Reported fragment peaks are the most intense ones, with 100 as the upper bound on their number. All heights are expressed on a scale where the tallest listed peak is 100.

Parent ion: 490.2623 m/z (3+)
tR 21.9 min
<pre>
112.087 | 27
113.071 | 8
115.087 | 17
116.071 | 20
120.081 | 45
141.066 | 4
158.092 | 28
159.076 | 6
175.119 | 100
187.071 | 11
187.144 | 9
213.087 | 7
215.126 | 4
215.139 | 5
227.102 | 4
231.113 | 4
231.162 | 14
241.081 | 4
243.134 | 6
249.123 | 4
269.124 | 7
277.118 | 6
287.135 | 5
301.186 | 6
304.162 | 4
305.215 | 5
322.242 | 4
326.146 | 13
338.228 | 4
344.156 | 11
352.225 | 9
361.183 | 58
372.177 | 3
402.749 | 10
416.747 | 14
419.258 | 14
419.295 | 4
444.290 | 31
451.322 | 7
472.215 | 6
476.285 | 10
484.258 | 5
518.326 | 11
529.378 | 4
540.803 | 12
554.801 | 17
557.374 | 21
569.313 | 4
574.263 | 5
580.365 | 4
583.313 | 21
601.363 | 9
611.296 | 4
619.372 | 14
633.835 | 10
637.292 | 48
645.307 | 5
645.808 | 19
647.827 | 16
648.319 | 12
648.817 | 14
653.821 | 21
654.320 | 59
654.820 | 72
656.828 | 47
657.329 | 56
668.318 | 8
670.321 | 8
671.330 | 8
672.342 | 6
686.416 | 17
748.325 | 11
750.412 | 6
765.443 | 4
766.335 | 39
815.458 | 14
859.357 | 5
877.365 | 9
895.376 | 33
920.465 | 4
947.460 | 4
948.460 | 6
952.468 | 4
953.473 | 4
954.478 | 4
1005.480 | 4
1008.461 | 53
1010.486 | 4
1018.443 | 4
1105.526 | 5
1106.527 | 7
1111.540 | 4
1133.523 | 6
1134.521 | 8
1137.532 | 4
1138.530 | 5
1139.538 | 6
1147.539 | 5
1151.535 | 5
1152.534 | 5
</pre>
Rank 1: [+304.2071]-RLEEFEGER
Confidence in the match: 99%
Mods: a TMTpro tag on the N-terminus | Monoisotopic mass: 1467.7642 Da | Precursor error: +0.6 ppm | Intensity explained: 48% | Source protein: Golgin subfamily A member 3 (GOLGA3, Q08378) | Position in protein: 673-681 | Species: Homo sapiens | Neutral mass: 1467.765 Da
Assigned peaks: 175.119: y1 | 361.183: y3 | 1008.461: y8 | 637.292: y5 | 120.081: F immonium | 766.335: y6 | 895.376: y7 | 158.092: y1-NH3 | 112.087: R-NH3 immonium | 583.313: b7^2 | 557.374: b2-NH3 | 686.416: b3-NH3 | 554.801: b6^2 | 647.827: b8^2 | 231.162: b1^2 | 416.747: b4^2 | 815.458: b4-NH3 | 187.071: internal EG | 344.156: y3-NH3 | 748.325: y6-H2O | 352.225: b3^2 | 877.365: y7-H2O | 472.215: y4-H2O | 277.118: internal EF | 243.134: internal LE | 159.076: internal EG-CO | 287.135: y2-NH3 | 305.215: tag ion | 215.139: internal LE-CO | 484.258: precursor-H2O^3 | 249.123: internal EF-CO | 304.162: y2 | 372.177: internal LEE

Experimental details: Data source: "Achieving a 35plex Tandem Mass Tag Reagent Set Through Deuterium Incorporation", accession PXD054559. The sample originates from Homo sapiens. Sample conditions: material: cells. Cleaved with trypsin. These are HCD spectra.